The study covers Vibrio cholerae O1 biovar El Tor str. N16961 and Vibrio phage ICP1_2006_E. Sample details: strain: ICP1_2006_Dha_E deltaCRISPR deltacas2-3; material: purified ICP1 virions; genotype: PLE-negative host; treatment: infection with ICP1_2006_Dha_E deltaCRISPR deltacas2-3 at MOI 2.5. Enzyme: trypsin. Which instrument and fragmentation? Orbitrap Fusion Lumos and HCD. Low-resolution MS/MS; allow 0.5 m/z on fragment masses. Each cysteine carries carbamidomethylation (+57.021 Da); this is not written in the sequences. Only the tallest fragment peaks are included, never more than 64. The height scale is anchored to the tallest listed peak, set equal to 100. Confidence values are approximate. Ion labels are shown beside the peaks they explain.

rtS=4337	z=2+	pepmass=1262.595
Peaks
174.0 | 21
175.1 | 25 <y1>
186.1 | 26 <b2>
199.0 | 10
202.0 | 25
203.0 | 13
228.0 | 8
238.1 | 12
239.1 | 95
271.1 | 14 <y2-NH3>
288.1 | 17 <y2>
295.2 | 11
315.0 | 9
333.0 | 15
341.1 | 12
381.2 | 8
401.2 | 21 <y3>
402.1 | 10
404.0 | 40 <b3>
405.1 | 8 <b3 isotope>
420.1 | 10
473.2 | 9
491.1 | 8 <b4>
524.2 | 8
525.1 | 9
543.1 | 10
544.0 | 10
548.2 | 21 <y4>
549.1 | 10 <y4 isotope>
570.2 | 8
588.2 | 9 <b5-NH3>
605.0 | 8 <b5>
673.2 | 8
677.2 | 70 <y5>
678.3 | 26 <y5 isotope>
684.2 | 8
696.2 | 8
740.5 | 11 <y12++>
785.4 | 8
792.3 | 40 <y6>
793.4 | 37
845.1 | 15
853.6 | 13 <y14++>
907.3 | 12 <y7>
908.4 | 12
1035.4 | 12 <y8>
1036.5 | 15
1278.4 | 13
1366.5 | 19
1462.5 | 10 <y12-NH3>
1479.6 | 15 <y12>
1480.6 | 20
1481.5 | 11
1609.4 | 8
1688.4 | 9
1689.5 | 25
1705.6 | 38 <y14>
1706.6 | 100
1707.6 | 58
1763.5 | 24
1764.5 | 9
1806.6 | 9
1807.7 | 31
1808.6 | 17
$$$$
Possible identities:
  ANW[Dioxidation]SNITPENSNEKDDEFIIR	0.90
Mods: dioxidation on W3
Calculated monoisotopic mass: 2523.1514 Da
Source protein: Uncharacterized protein ORF70 (ORF70, F1D192)
Neutral mass: 2523.175 Da
Order not shown by the fragments: A1-N2, I6-T7, P8-E9, N10-E13